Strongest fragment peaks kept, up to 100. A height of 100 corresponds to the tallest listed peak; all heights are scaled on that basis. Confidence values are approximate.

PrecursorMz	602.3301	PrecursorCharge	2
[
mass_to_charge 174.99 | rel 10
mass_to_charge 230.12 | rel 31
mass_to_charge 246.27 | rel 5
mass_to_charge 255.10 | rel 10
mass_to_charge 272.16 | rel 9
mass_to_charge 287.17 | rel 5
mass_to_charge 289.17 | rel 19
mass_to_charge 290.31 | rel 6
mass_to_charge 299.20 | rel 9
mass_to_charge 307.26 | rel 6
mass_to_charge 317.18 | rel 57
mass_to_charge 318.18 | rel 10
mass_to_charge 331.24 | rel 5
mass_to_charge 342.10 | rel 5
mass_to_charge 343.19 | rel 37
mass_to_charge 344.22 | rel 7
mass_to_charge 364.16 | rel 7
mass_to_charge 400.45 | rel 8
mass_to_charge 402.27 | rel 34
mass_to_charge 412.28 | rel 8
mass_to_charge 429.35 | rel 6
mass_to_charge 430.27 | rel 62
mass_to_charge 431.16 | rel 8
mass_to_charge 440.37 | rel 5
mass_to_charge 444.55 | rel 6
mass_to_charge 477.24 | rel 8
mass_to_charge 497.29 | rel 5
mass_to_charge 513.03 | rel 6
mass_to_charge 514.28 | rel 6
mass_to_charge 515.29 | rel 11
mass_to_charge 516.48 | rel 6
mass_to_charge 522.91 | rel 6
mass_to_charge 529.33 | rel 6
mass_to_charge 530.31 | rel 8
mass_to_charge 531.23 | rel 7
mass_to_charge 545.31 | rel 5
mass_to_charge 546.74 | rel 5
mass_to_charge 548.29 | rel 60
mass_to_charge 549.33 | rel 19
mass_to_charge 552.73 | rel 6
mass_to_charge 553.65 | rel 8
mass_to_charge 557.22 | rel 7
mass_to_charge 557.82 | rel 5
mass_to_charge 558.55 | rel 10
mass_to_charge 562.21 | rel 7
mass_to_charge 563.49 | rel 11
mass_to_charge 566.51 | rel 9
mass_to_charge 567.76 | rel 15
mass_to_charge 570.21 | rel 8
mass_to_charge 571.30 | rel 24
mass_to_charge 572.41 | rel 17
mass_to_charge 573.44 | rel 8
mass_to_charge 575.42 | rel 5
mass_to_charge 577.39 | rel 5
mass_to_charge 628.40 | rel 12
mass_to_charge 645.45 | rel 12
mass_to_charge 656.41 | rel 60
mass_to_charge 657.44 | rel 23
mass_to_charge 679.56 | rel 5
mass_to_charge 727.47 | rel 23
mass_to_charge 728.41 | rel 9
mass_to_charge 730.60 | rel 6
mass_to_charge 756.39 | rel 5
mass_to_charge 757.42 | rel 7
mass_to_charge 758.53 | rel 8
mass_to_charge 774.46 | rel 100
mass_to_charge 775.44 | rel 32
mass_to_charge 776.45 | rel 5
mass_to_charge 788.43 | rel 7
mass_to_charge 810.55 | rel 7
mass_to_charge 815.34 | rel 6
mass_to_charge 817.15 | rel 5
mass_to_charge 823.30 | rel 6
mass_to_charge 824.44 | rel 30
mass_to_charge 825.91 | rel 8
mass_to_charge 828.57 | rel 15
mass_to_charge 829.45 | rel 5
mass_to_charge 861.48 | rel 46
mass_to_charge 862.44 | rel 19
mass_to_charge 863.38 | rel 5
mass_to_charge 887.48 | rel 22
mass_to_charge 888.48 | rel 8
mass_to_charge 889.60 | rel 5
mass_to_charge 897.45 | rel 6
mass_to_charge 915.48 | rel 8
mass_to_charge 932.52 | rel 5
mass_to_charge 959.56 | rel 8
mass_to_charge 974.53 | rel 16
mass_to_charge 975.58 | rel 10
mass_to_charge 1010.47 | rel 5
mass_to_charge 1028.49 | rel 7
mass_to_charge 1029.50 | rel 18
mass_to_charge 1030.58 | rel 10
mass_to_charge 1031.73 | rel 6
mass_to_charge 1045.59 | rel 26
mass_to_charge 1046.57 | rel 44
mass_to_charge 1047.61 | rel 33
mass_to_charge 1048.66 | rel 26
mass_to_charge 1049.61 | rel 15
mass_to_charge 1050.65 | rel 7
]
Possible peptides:
1. [+229.1629]-SLPEATSNR 99%
Modifications: a TMT 6/10/11-plex tag on the N-terminus
Molecular formula: C47[13C]4H87N14[15N]O18
Error: -0.1 ppm
Protein match: HMG box domain-containing protein (PECAL_6P19650, A0A8J2T2F9)
Observed mass: 1202.646 Da
Order not shown by the fragments: P3-E4
Assignments: y1+ (174.99), y2-NH3+ (272.16), y2+ or a1+ (289.17), b1+ (317.18), a2+ (402.27), b2-H2O+ (412.28), b2+ (430.27), b2+ isotope (431.16), y4+ (477.24), y5-H2O+ (530.31), y5+ (548.29), y5+ isotope (549.33), a4+ (628.40), b4+ (656.41), b4+ isotope (657.44), b5+ (727.47), b5+ isotope (728.41), y7-H2O+ (756.39), y7-NH3+ (757.42), y7+ (774.46), y7+ isotope (775.44), b6-H2O+ (810.55), b6+ (828.57), b6+ isotope (829.45), y8+ (887.48), y8+ isotope (888.48), b7-H2O+ (897.45), b7+ (915.48), b8+ (1029.50), b8+ isotope (1030.58)

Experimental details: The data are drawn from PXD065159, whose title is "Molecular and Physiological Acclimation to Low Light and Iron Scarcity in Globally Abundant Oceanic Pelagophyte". The sample originates from Pelagomonas calceolata. Sample conditions: strain: CCMP1756; material: cells; medium: Aquil synthetic seawater; mixed conditions: iron replete, deplete and resupply at high and low light, day and night, plus pooled reference; fraction: 4. Protease for the digest: trypsin. Mass spectrometer LTQ Orbitrap Velos, fragmentation CID. Fragments were measured at unit resolution, so match them within 0.5 m/z.